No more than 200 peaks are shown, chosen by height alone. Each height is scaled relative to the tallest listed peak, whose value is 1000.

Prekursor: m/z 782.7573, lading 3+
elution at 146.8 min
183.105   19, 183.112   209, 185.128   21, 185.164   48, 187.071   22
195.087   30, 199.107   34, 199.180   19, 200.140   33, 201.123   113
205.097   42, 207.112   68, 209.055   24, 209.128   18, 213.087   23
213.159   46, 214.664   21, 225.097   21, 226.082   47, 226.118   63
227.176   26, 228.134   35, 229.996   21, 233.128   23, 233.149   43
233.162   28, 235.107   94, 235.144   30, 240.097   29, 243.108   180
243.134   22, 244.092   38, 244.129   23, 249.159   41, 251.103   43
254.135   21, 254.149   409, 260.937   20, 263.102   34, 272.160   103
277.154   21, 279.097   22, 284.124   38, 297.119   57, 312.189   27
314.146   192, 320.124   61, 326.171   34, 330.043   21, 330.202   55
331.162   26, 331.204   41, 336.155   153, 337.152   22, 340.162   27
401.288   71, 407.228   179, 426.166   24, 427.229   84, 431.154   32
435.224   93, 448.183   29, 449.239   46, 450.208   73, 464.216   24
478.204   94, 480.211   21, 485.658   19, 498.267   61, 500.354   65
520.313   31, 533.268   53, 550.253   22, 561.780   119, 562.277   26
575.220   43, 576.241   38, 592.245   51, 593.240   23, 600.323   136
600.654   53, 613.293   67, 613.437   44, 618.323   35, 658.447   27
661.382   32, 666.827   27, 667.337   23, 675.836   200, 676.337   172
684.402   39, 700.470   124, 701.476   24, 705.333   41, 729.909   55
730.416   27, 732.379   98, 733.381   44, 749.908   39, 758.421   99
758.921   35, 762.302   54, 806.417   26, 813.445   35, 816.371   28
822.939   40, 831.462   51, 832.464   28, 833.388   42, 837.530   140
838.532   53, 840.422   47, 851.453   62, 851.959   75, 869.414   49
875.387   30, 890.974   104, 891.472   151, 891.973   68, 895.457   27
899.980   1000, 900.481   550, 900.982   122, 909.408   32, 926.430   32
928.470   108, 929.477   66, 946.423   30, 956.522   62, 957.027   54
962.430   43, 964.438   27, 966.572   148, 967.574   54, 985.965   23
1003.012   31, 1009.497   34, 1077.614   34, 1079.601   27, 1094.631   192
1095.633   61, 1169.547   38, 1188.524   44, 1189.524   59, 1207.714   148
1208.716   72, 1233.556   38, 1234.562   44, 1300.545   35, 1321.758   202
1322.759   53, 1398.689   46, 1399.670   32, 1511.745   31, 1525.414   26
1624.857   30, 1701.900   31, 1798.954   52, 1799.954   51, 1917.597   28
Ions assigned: 183.112 -> b2-H2O | 185.164 -> int(IV-CO) | 187.071 -> int(GE) | 195.087 -> int(GH) | 199.180 -> int(LI-CO) | 200.140 -> int(NL-CO) | 201.123 -> b2 | 207.112 -> int(AY-CO) | 213.159 -> int(IV) | 225.097 -> int(HS) | 226.082 -> int(GEG-H2O) | 227.176 -> int(LI) | 228.134 -> int(NL) | 235.107 -> int(AY) | 244.092 -> int(GEG) | 249.159 -> int(YI-CO) | 254.149 -> b3-H2O | 272.160 -> b3 | 277.154 -> int(YI) | 284.124 -> int(PGE) | 336.155 -> int(TAY) | 401.288 -> y3 | 407.228 -> a4 | 435.224 -> b4 | 449.239 -> int(TAYI) | 478.204 -> int(PGEGH) | 500.354 -> y4 | 592.245 -> int(PGEGHN) | 613.437 -> y5 | 661.382 -> y11++ | 700.470 -> y6 | 701.476 -> y6 M+1 | 729.909 -> y12++ | 730.416 -> y12++ M+1 | 749.908 -> y13-NH3++ | 758.421 -> y13++ | 758.921 -> y13++ M+1 | 822.939 -> y14++ | 837.530 -> y7 | 838.532 -> y7 M+1 | 851.453 -> y15++ | 851.959 -> y15++ M+1 | 890.974 -> y16-H2O++ | 891.472 -> y16-NH3++ | 891.973 -> y16-NH3++ M+1 | 899.980 -> y16++ | 900.481 -> y16++ M+1 | 900.982 -> y16++ M+2 | 956.522 -> y17++ | 957.027 -> y17++ M+1 | 966.572 -> y8 | 967.574 -> y8 M+1 | 1077.614 -> y9-NH3 | 1094.631 -> y9 | 1095.633 -> y9 M+1 | 1207.714 -> y10 | 1208.716 -> y10 M+1 | 1321.758 -> y11 | 1322.759 -> y11 M+1 | 1701.900 -> y15 | 1798.954 -> y16 | 1799.954 -> y16 M+1
Assignment: VTAYIPGEGHNLQEHSIVLIR (prob. 0.99)
PTMs: none; Chemical formula: C105H168N30O31; Monoisotopic mass: 2345.2492 Da; Mass error: +0.4 ppm; Explained intensity: 59%; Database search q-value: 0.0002; From protein: Small ribosomal subunit protein uS12 (rpsL, Q8KAG8); Position in protein: 63-83; Organism: Chlorobaculum tepidum

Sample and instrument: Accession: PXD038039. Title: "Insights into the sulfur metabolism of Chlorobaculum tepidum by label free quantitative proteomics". The sample was sourced from Chlorobaculum tepidum TLS. Experimental condition: material: whole cell lysate; time: 20 hours post incubation. The protease used was trypsin. Ion dissociation was performed by HCD.